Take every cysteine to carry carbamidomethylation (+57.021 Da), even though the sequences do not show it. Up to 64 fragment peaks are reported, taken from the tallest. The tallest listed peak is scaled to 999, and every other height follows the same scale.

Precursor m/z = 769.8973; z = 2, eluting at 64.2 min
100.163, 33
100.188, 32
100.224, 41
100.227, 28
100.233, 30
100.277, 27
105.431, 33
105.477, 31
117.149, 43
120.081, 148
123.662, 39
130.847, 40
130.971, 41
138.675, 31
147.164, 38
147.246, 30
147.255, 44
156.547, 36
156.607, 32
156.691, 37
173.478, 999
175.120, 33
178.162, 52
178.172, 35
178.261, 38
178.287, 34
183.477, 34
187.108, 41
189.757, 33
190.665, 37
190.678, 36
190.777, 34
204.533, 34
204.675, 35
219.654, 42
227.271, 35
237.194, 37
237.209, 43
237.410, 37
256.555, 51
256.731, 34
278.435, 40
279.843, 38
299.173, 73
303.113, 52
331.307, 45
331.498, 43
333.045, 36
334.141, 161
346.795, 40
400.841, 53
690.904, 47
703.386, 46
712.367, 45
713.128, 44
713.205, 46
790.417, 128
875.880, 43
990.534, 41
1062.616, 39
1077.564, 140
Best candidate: LGQYSSLSPMTNIK
Confidence in the match: 90%
Also possible: -
Modified residues: none
Formula: C67H111N17O22S
Monoisotopic mass: 1537.7810 Da
Error: -0.6 ppm
Matched intensity: 11%
Bond coverage: 5 of 13
Residues the ladder does not order: L1-Q3, S6-L7, P9-K14
Ion assignments: [(299.17, "b3"), (703.39, "y6"), (790.42, "y7"), (990.53, "y9"), (1077.56, "y10")]

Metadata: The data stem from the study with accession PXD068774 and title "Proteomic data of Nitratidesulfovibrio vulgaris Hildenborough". Sample organism: Nitratidesulfovibrio vulgaris str. Hildenborough. Sample details: strain: Hildenborough DSM 644; material: whole cell pellet; treatment: no sulfamethoxazole; dose: 0 µM; medium: hydrogen, acetate, sulfate; time: day 31, late stationary phase; extract: tryptic digest of crude extract. The proteins underwent trypsin digestion. Instrument: Orbitrap Fusion (fragmentation by HCD).